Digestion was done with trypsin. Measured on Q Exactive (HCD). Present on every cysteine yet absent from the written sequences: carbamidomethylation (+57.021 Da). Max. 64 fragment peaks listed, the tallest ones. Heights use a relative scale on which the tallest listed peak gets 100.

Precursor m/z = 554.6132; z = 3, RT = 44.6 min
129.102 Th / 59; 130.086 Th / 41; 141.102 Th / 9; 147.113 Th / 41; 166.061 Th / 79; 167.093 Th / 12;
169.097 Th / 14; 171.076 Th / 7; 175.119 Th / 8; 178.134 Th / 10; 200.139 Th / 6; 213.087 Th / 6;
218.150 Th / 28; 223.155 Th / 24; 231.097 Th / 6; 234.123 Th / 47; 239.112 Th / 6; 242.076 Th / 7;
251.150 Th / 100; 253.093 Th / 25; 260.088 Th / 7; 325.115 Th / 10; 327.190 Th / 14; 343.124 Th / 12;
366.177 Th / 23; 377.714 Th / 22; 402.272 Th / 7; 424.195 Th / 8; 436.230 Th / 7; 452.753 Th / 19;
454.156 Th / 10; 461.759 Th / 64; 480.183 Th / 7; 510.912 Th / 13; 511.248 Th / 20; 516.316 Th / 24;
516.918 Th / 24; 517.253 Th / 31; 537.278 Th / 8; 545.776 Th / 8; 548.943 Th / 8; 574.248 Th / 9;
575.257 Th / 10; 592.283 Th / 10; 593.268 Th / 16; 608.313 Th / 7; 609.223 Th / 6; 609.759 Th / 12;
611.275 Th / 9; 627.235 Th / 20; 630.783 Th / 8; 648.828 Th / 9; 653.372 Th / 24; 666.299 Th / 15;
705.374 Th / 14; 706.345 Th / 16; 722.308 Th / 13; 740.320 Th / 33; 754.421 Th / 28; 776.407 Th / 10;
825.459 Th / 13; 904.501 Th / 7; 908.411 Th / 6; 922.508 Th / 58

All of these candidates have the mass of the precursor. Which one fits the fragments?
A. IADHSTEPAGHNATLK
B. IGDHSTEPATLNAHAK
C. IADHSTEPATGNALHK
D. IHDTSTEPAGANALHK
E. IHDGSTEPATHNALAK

Answer: E
b and y ions that find a matching peak: 1 for A, 12 for B, 1 for C, 7 for D and 20 for E.

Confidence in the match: 99%
Marked peaks: y_1 = 147.11, y_2 = 218.15, y_4 = 402.27, y_5 = 516.32, y_6 = 653.37, y_6(2+) = 327.19, y_7 = 754.42, y_7(2+) = 377.71, y_8 = 825.46, y_9 = 922.51, y_9(2+) = 461.76, y_13(2+) = 648.83, y_14(2+) = 706.35, y_15(3+) = 516.92, b_2 = 251.15, b_3 = 366.18, b_6 = 611.28, b_7 = 740.32, b_9 = 908.41, b_12(2+) = 630.78, b_13(2+) = 666.30, y_1-18 = 129.10, y_1-17 = 130.09, y_2-18 = 200.14, y_9-18 = 904.50, y_9-18(2+) = 452.75, b_6-18 = 593.27, b_7-18 = 722.31, a_2 = 223.16, int. PA-28 = 141.10, int. PA = 169.10, int. TE-18 = 213.09, int. TE = 231.10, int. TH = 239.11, int. DGS-18 = 242.08, int. HD = 253.09, int. DGS = 260.09, int. ATHN = 424.20, int. HNAL = 436.23, int. PATHNA = 592.28, y_15(3+) M+1 = 517.25